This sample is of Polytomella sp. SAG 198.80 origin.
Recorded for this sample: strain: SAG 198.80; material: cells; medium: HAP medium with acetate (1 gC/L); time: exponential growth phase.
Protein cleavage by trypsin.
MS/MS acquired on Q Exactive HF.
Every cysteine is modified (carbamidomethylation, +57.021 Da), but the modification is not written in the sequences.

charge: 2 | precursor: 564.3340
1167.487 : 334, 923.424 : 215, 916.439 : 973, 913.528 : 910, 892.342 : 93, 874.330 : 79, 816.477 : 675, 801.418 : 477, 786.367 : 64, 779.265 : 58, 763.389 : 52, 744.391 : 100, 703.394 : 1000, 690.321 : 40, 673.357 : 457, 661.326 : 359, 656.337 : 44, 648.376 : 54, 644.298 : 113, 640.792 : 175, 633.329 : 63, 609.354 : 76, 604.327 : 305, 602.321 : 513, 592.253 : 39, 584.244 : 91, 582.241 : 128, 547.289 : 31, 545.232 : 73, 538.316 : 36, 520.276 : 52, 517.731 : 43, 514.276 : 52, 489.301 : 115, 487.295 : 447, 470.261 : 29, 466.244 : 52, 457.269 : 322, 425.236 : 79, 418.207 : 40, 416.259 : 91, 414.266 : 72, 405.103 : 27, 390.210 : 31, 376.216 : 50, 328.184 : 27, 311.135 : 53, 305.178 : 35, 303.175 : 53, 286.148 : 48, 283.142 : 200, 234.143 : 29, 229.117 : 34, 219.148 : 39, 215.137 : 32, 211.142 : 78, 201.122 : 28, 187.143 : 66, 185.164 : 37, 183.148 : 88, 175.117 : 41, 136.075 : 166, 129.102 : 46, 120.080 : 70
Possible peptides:
1. ITPLVDLAASK (0.99)
Modified residues: none; Precursor error: -5.6 ppm; Intensity explained: 37%; Backbone bonds with an ion: 8 of 10; Neutral mass: 1126.653 Da; Residues the ladder does not order: I1-T2, S10-K11
Identified fragments:
- y7, 703.394
- y9, 913.528
- y8, 816.477
- y9(2+), 457.269
- y6, 604.327
- y5, 489.301
- PLVD internal, 425.236
- PLVDLA internal, 609.354
- a2, 187.143
- y4, 376.216
- y1-H2O, 129.102
- PLVDL internal, 538.316
- y3, 305.178
- b2, 215.137
- y2, 234.143
- LVD internal, 328.184